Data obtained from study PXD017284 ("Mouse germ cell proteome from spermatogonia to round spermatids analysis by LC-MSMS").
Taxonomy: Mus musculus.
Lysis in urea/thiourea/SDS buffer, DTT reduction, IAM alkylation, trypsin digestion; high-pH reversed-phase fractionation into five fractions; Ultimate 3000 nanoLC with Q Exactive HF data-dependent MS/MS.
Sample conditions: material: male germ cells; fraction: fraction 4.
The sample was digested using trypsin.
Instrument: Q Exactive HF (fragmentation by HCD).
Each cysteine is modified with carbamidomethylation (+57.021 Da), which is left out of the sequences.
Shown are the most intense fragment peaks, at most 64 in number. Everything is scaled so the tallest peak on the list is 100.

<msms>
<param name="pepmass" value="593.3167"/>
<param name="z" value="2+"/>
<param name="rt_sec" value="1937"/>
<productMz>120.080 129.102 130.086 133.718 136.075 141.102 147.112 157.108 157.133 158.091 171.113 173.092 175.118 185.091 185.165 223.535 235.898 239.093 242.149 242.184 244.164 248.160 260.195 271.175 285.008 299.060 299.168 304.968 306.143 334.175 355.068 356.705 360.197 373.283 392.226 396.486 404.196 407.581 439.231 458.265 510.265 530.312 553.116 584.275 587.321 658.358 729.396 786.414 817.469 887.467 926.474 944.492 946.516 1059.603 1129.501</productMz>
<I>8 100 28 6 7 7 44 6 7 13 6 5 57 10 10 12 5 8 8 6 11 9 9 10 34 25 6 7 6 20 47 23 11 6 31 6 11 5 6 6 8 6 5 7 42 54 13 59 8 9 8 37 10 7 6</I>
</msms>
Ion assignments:
786.414,y10
175.118,y1
658.358,y8
587.321,y7
944.492,y12
729.396,y9
158.091,y1-NH3
360.197,y4
271.175,a4
887.467,y11
242.149,b3
926.474,y12-H2O
510.265,b7-H2O
157.108,y1-H2O
530.312,y6
299.168,b4
439.231,b6-H2O
Candidates, best first:
  AGLGTGAAGGIGAGR [99%]
Mods: none
Precursor mass error: -6.2 ppm
Share of listed intensity explained: 38%
Cleavages seen: 9 of 14
Protein: Autism susceptibility gene 2 protein homolog (Auts2, A0A087WPF7)
Position in protein: 28-42
Species: Mus musculus
Precursor neutral mass: 1184.619 Da